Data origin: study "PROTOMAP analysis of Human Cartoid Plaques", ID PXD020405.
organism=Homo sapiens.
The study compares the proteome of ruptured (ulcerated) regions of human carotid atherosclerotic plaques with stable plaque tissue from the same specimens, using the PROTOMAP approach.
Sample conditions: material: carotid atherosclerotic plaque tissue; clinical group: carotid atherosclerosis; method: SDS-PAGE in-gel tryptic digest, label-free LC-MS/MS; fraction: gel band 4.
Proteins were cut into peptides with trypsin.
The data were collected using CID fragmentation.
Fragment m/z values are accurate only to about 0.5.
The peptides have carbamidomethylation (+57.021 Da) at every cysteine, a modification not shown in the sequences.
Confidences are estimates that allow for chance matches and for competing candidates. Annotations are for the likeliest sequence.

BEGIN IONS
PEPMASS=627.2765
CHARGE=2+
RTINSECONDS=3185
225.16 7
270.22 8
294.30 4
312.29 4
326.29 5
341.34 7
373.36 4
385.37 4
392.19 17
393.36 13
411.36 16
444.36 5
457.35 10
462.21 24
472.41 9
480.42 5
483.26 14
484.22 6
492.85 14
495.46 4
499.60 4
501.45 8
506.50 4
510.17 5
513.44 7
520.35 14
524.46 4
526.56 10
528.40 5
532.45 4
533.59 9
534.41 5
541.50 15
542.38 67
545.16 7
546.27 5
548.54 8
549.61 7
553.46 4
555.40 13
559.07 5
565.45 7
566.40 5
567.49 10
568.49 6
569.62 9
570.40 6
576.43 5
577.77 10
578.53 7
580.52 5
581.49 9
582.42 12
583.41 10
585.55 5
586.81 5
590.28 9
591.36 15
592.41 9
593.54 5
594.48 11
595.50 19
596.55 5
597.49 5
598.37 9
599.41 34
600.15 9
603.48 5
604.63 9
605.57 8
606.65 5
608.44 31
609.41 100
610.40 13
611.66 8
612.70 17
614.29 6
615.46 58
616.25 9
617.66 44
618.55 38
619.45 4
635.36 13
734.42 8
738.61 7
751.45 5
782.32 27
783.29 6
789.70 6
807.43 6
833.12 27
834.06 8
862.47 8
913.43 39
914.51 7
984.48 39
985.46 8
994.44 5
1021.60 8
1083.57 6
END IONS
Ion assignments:
542.38  y9++
984.48  y8+
913.43  y7+
782.32  y6+
392.19  y3+
591.36  a6+
520.35  y4+
492.85  y8++
635.36  y5+
577.77  y10++
457.35  y7++
472.41  b5+
985.46  y8+ M+1
270.22  b3+
734.42  b7+
862.47  b8+
914.51  y7+ M+1
341.34  b4+
783.29  y6+ M+1
1083.57  y9+
444.36  a5+
Likeliest peptide: VAVAMM(ox)DQGCR 98%
Mods: oxidation on M6 | Calculated monoisotopic mass: 1252.5362 Da | Share of listed intensity explained: 28% | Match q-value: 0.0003 | Protein: Stabilin-1 (STAB1, Q9NY15) | Protein's organism: Homo sapiens | Precursor neutral mass: 1252.538 Da | Order not shown by the fragments: G9-R11